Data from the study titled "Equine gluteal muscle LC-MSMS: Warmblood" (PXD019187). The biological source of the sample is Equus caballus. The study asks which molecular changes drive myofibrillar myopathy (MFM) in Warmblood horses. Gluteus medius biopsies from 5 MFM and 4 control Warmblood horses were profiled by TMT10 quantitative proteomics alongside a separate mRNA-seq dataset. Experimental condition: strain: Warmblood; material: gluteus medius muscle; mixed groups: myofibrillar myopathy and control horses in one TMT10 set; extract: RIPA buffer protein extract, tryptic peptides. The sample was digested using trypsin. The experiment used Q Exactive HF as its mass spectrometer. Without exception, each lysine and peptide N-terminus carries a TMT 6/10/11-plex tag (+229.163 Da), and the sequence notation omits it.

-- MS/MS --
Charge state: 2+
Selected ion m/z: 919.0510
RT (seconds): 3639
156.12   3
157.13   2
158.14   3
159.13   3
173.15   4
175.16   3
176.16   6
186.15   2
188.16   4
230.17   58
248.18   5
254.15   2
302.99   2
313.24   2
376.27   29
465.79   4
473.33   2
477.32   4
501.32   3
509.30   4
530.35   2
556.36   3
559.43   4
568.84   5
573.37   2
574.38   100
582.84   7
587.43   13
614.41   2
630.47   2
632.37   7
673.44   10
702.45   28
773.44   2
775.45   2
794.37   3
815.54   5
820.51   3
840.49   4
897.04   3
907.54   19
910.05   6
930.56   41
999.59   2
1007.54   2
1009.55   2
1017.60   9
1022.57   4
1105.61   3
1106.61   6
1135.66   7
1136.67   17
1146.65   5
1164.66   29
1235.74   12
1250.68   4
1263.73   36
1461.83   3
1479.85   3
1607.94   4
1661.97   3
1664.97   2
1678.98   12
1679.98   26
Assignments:
376.27 y_1 +K
477.32 y_2 +T
574.38 y_3 +P
673.44 y_4 +V
820.51 y_5 +F
907.54 y_6 +S
1022.57 y_7 +D
1135.66 y_8 +I
1250.68 y_9 +D
587.43 b_1 +K
702.45 b_2 +D
815.54 b_3 +I
930.56 b_4 +D
1017.60 b_5 +S
509.30 b_5++
1164.66 b_6 +F
582.84 b_6++
1263.73 b_7 +V
632.37 b_7++
1461.83 b_9 +PT
556.36 y_3-H2O
999.59 b_5-H2O
1146.65 b_6-H2O
559.43 a_1
1136.67 a_6
1235.74 a_7
910.05 p-H2O++
230.17 cleaved tag
Sequence: KDIDSFVPTK 99%
Formula: C76[13C]12H144N15[15N]3O23; Error: -4.9 ppm; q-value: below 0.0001; Measured neutral mass: 1836.087 Da